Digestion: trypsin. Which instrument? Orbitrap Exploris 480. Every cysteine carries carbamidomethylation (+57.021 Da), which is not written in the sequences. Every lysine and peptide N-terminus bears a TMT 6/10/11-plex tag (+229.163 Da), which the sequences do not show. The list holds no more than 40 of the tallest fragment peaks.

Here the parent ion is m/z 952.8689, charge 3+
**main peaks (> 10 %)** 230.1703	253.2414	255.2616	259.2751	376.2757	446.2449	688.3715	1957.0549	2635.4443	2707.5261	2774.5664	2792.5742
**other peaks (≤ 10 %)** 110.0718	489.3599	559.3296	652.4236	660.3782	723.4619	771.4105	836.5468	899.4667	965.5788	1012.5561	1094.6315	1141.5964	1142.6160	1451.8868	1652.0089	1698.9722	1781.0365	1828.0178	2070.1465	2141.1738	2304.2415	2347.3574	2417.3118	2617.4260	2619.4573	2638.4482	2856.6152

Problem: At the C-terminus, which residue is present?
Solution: Lysine (K)

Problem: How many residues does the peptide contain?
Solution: The peptide is 18 residues long.

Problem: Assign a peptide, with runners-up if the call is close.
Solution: TDLEM[Oxidation]QIESLKEELAYLK
Certainty: 99%
Not ruled out: none

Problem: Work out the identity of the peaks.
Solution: 230.17 [cleaved tag], 376.28 [y1], 446.24 [b2], 489.36 [y2], 559.33 [b3], 652.42 [y3], 660.38 [a4], 688.37 [b4], 723.46 [y4], 771.41 [b5-CH4SO], 836.55 [y5], 899.47 [b6-CH4SO], 965.58 [y6], 1012.56 [b7-CH4SO], 1094.63 [y7], 1141.60 [b8-CH4SO], 1451.89 [y8], 1652.01 [y10], 1698.97 [b11-CH4SO], 1781.04 [y11], 1828.02 [b12-CH4SO], 1957.05 [b13-CH4SO], 2070.15 [b14-CH4SO], 2141.17 [b15-CH4SO], 2304.24 [b16-CH4SO], 2347.36 [y16-CH4SO], 2417.31 [b17-CH4SO]

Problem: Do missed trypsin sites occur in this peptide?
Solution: The sequence shows 1: after K11.